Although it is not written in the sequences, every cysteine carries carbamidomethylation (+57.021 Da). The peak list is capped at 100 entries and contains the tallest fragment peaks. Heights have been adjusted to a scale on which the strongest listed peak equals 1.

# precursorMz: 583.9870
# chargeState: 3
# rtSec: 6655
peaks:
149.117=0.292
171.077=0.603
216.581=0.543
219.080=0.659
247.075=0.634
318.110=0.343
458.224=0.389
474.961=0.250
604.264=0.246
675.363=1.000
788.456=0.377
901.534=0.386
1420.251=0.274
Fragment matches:
675.363,y6
788.456,y7
901.534,y8
247.075,b2
318.110,b3
458.224,y4-17
219.080,a2
Candidate peptides:
1. DMALTAFVLISLQEAK, probable, 90%
Elemental formula: C79H132N18O24S
Calculated mass: 1748.9383 Da
Neutral mass: 1748.939 Da

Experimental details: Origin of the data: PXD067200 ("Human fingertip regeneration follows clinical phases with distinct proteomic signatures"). Organism: Homo sapiens. Recorded for this sample: material: wound fluid; clinical group: fingertip amputation wound; treatment: silicone finger cap. Protease: trypsin. Acquisition was done on Q Exactive HF.